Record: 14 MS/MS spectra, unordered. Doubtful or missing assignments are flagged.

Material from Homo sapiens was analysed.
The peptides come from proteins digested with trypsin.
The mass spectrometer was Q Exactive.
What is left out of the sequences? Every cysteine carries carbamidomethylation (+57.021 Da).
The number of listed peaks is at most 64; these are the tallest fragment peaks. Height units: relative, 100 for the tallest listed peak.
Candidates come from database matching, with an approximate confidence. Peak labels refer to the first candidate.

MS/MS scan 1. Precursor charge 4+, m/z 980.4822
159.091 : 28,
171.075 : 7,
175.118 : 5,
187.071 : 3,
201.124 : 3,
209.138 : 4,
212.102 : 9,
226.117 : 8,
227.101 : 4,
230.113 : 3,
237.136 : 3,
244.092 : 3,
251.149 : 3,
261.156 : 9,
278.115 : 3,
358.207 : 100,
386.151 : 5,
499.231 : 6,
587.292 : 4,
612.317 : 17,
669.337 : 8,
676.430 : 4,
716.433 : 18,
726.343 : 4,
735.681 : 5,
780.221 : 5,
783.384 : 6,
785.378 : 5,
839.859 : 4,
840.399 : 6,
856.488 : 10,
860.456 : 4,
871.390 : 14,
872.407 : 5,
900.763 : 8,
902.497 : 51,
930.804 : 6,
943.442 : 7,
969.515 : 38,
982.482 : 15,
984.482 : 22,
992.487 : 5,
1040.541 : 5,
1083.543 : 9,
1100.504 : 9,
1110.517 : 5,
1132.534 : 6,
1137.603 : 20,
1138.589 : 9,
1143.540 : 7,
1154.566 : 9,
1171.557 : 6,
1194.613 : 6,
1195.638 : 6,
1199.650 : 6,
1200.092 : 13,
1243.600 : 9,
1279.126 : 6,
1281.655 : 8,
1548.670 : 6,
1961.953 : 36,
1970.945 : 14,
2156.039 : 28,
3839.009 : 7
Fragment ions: 159.091: imm W | 187.071: GE internal | 201.124: SI internal | 212.102: PN internal | 226.117: PQ internal | 227.101: EP internal | 244.092: DQ internal | 261.156: y2 | 358.207: y3 | 499.231: PQCI internal | 612.317: PQCII internal | 716.433: b6 | 860.456: y16-NH3++ | 902.497: b8 | 969.515: y8 | 1040.541: y9 | 1132.534: b20-H2O++ | 1137.603: y10 | 1194.613: y11 | 1199.650: b11 | 1281.655: y12 | 1961.953: y18-H2O
Potential peptides:
1) KVFELVGEPSIYCTSNDDQVGIWSGPAPQCIIPNK (confidence 90%)
Share of listed intensity explained: 55%
Bonds covered: 10 of 34
Protein match: Complement receptor type 1 (CR1, P17927)
Protein's organism: Homo sapiens

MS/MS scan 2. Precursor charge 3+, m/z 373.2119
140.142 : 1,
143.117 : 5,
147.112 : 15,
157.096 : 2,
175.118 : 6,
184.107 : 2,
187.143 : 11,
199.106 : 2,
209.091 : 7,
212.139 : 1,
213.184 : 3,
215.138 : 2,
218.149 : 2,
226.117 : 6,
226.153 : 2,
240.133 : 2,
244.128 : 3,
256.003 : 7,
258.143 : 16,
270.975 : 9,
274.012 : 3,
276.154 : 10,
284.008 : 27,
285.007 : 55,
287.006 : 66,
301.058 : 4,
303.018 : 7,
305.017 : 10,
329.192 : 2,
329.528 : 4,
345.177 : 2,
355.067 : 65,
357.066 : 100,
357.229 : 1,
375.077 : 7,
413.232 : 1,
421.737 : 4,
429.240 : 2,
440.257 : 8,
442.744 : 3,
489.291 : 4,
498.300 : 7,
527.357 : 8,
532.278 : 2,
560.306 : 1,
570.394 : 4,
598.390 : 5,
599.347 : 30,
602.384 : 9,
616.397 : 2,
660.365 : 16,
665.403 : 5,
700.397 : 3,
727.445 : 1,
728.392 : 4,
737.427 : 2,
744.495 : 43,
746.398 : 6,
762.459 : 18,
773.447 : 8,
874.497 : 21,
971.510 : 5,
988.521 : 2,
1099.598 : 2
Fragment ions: 147.112: y1 | 226.117: b2-H2O | 244.128: b2 | 258.143: y2-H2O | 276.154: y2 | 345.177: b3 | 421.737: b7++ | 429.240: y7-NH3++ | 660.365: y5 | 727.445: b6 | 773.447: y6 | 874.497: y7 | 971.510: b8
Potential peptides:
1) DKTLLRDEK (confidence 99%)
Share of listed intensity explained: 16%
Bonds covered: 6 of 8
Protein match: Talin-1 (TLN1, Q9Y490)
Protein's organism: Homo sapiens

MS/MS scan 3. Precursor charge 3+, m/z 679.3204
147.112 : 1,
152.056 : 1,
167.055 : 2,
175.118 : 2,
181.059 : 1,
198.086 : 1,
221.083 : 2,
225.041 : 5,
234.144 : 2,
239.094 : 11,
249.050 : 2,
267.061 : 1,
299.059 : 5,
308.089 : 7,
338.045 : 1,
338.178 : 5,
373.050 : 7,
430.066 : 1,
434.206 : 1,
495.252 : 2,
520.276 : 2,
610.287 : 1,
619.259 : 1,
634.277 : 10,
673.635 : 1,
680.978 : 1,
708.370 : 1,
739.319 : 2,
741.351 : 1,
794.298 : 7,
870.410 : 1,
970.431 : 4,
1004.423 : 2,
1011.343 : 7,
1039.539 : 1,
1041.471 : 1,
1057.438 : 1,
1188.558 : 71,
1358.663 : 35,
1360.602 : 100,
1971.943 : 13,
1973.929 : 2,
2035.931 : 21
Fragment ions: 147.112: y1 | 234.144: y2 | 434.206: y7++ | 495.252: y4 | 610.287: y5 | 673.635: precursor-NH3+++ | 708.370: b6 | 739.319: y6 | 970.431: b8 | 1041.471: b9 | 2035.931: precursor
Potential peptides:
1) HRTEALM(ox)DAQKEDFNSK (confidence 90%)
Share of listed intensity explained: 11%
Bonds covered: 9 of 16
Protein match: Laminin subunit beta-2 (LAMB2, P55268)
Protein's organism: Homo sapiens

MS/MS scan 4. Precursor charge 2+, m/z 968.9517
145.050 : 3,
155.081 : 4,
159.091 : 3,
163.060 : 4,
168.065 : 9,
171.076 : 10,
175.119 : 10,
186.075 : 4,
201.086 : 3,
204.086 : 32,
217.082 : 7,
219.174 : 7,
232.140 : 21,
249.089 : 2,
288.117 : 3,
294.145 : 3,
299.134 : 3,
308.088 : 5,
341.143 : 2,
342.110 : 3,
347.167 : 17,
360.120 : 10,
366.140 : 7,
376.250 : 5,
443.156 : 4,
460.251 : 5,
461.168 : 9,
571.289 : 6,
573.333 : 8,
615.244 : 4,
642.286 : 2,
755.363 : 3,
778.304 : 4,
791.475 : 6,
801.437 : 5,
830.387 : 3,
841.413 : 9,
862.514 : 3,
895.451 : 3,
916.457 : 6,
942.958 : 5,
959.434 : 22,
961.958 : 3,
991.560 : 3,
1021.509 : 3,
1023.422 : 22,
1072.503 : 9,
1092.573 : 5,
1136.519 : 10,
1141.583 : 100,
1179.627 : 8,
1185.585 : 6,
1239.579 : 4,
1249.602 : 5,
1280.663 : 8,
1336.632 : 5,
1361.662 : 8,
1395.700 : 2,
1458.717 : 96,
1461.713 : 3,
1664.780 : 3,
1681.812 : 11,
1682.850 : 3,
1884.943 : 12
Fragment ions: 155.081: PG internal | 175.119: y1 | 232.140: y2 | 249.089: TM(ox) internal | 341.143: PQD internal | 347.167: y3 | 360.120: b3-H2O | 460.251: y4 | 461.168: b4-H2O | 571.289: y10++ | 573.333: y5 | 615.244: b6-H2O | 778.304: b7-H2O | 801.437: y7 | 916.457: y8 | 1141.583: y10 | 1361.662: y12 | 1458.717: y13
Potential peptides:
1) ETM(ox)TPGYPQDLDIIDGR (confidence 99%)
Share of listed intensity explained: 52%
Bonds covered: 10 of 16
Protein match: Tensin-3 (TNS3, Q68CZ2)
Protein's organism: Homo sapiens

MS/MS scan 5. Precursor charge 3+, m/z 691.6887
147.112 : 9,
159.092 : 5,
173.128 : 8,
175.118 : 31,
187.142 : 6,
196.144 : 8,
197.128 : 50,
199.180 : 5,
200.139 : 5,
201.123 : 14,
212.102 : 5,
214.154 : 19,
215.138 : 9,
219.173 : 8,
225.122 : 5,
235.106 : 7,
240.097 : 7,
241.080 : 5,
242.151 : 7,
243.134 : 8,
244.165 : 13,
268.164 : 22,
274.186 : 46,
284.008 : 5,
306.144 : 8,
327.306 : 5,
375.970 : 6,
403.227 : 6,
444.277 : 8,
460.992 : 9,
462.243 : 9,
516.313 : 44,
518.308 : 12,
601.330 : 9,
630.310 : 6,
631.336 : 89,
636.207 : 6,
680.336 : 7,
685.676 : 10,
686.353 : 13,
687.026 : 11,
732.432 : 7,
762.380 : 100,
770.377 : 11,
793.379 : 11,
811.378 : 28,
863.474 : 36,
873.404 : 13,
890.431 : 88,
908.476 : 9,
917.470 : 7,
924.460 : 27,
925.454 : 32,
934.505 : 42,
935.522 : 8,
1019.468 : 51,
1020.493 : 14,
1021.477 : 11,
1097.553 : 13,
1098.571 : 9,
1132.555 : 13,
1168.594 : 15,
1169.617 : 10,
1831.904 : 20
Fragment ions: 175.118: y1 | 200.139: AK internal | 214.154: a2 | 215.138: LE-CO internal | 225.122: b2-NH3 | 242.151: b2 | 243.134: LE internal | 274.186: y2 | 403.227: y3 | 462.243: b8-H2O++ | 516.313: y4 | 631.336: y5 | 685.676: precursor-H2O+++ | 762.380: y6 | 770.377: b13-H2O++ | 811.378: b7-NH3 | 873.404: y7-NH3 | 890.431: y7 | 924.460: b8-NH3 | 1019.468: y8 | 1132.555: y9 | 1831.904: y15
Potential peptides:
1) QLEEAKELLEQMDLEVR (confidence 99%)
Share of listed intensity explained: 56%
Bonds covered: 10 of 16
Protein match: Vesicle transport through interaction with t-SNAREs homolog 1A (VTI1A, Q96AJ9)
Protein's organism: Homo sapiens

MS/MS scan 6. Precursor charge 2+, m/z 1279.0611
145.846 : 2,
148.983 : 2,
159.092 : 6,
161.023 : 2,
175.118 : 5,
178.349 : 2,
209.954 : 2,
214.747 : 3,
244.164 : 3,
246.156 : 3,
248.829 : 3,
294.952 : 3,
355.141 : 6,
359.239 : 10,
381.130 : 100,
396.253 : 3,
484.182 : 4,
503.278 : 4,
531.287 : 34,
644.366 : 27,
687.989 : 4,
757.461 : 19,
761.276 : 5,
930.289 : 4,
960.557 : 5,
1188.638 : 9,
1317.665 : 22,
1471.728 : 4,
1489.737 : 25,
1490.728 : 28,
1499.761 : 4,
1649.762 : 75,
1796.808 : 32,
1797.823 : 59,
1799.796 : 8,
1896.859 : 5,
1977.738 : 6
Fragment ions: 159.092: imm W | 175.118: y1 | 246.156: y2 | 355.141: b3-H2O | 359.239: y3 | 484.182: b4-H2O | 531.287: y5 | 644.366: y6 | 757.461: y7 | 1188.638: y11 | 1317.665: y12 | 1471.728: y14-H2O | 1489.737: y14 | 1490.728: y14 M+1 | 1649.762: y15 | 1796.808: y16 | 1797.823: y16 M+1
Potential peptides:
1) EGWECVFCGDECTGLLLGDLAR (confidence 99%)
Share of listed intensity explained: 68%
Bonds covered: 11 of 21
Protein match: Laminin subunit alpha-2 (LAMA2, P24043)
Protein's organism: Homo sapiens

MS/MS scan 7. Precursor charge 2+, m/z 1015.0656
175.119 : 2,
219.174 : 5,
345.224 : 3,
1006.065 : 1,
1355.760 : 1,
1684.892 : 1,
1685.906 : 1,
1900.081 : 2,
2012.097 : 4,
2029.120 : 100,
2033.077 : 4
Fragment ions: 175.119: y1 | 345.224: y3 | 1006.065: precursor-H2O++ | 1355.760: y13 | 1684.892: b16 | 1685.906: b16 M+1 | 1900.081: y18 | 2029.120: precursor
Potential peptides:
1) EAGFLRPVTIFGPIADVAR (confidence 60%)
2) another sequence or form (confidence 40%)

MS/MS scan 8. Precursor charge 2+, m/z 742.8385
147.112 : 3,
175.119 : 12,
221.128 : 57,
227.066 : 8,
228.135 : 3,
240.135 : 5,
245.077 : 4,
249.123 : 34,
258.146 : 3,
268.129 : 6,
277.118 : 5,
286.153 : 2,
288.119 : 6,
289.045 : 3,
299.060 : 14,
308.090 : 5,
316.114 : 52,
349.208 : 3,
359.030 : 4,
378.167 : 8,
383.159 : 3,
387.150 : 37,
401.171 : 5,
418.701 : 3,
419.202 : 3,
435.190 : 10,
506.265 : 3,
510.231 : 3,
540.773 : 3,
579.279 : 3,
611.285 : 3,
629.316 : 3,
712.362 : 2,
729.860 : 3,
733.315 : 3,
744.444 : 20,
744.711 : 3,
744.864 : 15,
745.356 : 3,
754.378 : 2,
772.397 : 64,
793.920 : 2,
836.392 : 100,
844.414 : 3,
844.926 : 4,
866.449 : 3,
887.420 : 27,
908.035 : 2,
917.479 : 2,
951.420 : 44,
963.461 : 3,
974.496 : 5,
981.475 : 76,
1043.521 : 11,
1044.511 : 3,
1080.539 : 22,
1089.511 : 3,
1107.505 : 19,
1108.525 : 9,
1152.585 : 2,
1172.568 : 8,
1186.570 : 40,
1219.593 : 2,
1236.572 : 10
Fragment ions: 175.119: y1 | 221.128: a2 | 249.123: b2 | 378.167: b3 | 418.701: y7++ | 435.190: b4 | 510.231: y4 | 611.285: y5 | 772.397: y7-CH4SO | 836.392: y7 | 887.420: y8-CH4SO | 951.420: y8 | 1089.511: y10-H2O | 1107.505: y10
Potential peptides:
1) TFEGVDPQTTSM(ox)R (confidence 99%)
Share of listed intensity explained: 46%
Bonds covered: 8 of 12
Protein match: Rab GDP dissociation inhibitor alpha (GDI1, P31150)
Protein's organism: Homo sapiens

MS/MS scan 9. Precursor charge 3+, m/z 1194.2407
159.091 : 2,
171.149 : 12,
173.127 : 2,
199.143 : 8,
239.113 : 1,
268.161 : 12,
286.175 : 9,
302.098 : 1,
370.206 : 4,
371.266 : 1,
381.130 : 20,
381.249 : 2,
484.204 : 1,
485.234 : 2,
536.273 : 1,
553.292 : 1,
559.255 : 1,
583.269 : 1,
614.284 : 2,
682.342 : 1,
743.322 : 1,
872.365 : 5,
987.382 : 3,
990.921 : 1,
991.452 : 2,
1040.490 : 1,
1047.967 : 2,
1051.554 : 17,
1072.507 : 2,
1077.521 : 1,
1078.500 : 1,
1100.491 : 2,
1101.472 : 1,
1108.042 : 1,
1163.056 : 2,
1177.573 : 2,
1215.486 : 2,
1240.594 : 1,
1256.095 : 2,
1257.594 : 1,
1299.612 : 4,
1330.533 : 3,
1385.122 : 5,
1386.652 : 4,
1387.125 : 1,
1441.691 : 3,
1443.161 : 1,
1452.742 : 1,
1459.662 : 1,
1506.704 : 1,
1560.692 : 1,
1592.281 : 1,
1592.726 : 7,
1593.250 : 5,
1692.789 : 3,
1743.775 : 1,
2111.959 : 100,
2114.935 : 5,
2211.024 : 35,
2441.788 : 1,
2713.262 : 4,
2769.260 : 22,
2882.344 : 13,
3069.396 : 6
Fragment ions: 159.091: imm W | 171.149: a2 | 199.143: b2 | 239.113: TH internal | 268.161: b3-H2O | 286.175: b3 | 370.206: y3 | 381.249: b4-H2O | 485.234: y4 | 553.292: b6-NH3 | 614.284: y5 | 682.342: b7-NH3 | 743.322: y6 | 872.365: y7 | 987.382: y8 | 1047.967: y18-NH3++ | 1100.491: y9 | 1215.486: y10 | 1240.594: b12-NH3 | 1257.594: b12 | 1330.533: y11 | 1385.122: y24++ | 1441.691: y25++ | 1452.742: b14-NH3 | 2111.959: y18 | 2211.024: y19 | 2769.260: y24 | 2882.344: y25
Potential peptides:
1) VVSLNGELGDSWIVPLDNLTKDDLDEEEDTHL (confidence 99%)
Share of listed intensity explained: 70%
Bonds covered: 16 of 31
Protein match: Podocalyxin (PODXL, O00592)
Protein's organism: Homo sapiens

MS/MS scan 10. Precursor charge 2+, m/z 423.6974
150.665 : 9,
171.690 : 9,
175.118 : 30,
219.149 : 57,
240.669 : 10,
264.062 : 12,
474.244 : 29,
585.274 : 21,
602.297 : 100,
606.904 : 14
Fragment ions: 175.118: y1 | 474.244: y4 | 585.274: y5-NH3 | 602.297: y5
Potential peptides:
1) M(ox)PQNQGR (confidence 98%)
Share of listed intensity explained: 62%
Bonds covered: 3 of 6
Protein match: Protein salvador homolog 1 (SAV1, Q9H4B6)
Protein's organism: Homo sapiens

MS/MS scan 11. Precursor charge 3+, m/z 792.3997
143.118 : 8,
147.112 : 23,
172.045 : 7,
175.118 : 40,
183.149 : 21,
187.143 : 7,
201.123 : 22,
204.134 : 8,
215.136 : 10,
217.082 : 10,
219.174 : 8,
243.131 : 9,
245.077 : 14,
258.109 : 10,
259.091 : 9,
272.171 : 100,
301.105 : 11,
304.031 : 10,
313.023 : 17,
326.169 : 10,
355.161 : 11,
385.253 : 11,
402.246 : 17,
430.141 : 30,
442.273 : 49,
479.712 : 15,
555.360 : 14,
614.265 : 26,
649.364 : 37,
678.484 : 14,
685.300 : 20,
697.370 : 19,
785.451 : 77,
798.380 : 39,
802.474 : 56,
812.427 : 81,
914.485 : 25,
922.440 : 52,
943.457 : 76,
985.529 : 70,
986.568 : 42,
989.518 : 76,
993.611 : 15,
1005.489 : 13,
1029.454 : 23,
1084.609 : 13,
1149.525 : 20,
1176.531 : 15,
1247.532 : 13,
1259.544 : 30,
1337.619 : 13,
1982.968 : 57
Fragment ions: 175.118: y1 | 272.171: y2 | 385.253: y3 | 442.273: y4 | 479.712: b8++ | 555.360: y5 | 785.451: y7 | 914.485: y8 | 985.529: y9 | 1029.454: b9 | 1176.531: b10 | 1259.544: b11-H2O
Potential peptides:
1) SNRENLEDAFTIAETELGIPR (confidence 99%)
Share of listed intensity explained: 33%
Bonds covered: 11 of 20
Protein match: Nesprin-1 (SYNE1, Q8NF91)
Protein's organism: Homo sapiens

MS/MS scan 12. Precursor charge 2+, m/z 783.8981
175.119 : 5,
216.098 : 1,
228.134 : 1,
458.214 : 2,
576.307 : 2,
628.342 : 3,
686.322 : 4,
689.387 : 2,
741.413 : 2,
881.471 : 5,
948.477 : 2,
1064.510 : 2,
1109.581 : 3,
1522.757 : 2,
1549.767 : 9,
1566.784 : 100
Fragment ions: 175.119: y1 | 458.214: b3 | 686.322: b5 | 881.471: y7 | 1109.581: y9 | 1566.784: precursor
Potential peptides:
1) RWDLDLTYVTER (confidence 90%)
Share of listed intensity explained: 82%
Bonds covered: 3 of 11
Protein match: Tensin-2 (TNS2, Q63HR2)
Protein's organism: Homo sapiens

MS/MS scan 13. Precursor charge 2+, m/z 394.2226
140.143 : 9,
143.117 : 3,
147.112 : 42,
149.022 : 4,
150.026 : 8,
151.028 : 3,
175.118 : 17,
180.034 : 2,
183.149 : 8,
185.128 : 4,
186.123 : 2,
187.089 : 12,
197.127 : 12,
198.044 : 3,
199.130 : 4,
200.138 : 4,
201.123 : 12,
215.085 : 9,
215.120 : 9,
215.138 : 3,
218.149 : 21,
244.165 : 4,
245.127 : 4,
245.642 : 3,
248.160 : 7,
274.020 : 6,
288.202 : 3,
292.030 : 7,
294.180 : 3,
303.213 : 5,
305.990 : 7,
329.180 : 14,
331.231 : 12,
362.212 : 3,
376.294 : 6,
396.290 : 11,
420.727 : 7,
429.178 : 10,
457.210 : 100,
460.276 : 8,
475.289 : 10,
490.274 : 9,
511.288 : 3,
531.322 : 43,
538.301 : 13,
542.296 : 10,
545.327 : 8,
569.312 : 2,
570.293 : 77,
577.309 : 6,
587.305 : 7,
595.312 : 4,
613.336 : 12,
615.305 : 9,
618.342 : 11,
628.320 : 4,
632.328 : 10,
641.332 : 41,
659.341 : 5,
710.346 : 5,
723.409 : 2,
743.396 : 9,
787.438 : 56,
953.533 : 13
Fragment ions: 147.112: y1 | 183.149: a2 | 200.138: y2-H2O | 201.123: y2-NH3 | 215.120: y4-NH3++ | 218.149: y2 | 457.210: PMLD internal | 542.296: a5 | 570.293: b5 | 613.336: a6 | 641.332: b6 | 787.438: precursor
Potential peptides:
1) LPMLDAK (confidence 60%)
2) another sequence or form (confidence 40%)

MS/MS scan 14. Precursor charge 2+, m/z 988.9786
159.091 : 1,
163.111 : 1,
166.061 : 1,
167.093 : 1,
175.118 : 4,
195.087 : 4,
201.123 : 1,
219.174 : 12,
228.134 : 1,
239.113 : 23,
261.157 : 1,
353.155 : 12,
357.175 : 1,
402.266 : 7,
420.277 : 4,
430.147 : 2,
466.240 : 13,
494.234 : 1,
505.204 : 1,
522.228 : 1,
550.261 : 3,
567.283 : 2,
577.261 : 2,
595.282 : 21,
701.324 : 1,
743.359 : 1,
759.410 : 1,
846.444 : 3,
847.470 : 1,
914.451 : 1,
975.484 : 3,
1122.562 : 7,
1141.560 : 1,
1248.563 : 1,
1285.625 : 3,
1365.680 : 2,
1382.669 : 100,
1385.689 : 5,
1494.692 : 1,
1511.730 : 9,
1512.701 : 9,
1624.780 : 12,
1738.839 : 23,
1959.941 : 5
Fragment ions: 159.091: imm W | 175.118: y1 | 201.123: b2 | 466.240: y3 | 595.282: y4 | 1382.669: b13
Potential peptides:
1) SLVVSWSPPAGDWEQYR (confidence 85%)
2) another sequence or form (confidence 15%)
Share of listed intensity explained: 45%
Bonds covered: 4 of 16
Protein match: Receptor-type tyrosine-protein phosphatase beta (PTPRB, P23467)
Protein's organism: Homo sapiens